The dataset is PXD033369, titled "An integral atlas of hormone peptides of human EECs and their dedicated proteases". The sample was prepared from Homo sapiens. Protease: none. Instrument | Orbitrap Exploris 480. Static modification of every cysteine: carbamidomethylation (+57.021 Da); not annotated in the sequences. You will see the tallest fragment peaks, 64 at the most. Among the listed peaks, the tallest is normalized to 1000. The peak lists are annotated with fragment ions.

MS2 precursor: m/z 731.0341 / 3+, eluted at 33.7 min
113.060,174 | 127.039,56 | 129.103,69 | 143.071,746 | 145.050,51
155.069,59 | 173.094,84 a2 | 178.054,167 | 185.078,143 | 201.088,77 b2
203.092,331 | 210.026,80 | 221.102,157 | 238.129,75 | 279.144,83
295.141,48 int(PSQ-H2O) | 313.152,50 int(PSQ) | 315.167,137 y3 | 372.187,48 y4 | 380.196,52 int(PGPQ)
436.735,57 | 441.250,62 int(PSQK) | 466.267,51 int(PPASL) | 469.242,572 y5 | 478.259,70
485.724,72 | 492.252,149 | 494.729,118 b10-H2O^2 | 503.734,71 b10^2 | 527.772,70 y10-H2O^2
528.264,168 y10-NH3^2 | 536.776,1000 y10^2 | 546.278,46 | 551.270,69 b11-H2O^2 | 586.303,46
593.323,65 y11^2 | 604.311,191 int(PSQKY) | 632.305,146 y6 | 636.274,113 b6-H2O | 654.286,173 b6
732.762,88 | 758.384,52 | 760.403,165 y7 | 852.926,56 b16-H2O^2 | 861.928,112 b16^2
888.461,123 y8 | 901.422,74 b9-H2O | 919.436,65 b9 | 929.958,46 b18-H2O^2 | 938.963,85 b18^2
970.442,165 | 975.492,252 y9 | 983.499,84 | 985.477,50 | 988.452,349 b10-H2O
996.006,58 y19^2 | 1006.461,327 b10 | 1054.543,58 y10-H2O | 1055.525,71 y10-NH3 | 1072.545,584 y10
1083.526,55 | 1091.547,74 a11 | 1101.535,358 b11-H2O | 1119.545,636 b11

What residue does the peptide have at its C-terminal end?
A, that is, alanine.

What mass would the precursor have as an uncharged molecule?
The expression (m/z − 1.00728) × 3 evaluates to 2190.080 Da.

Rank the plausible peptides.
1) EATNTHPPASLPSQKYPGPQA	0.99

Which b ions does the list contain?
b2, b6, b9, b10, b11, b16 and b18.

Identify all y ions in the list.
y3, y4, y5, y6, y7, y8, y9, y10, y11 and y19.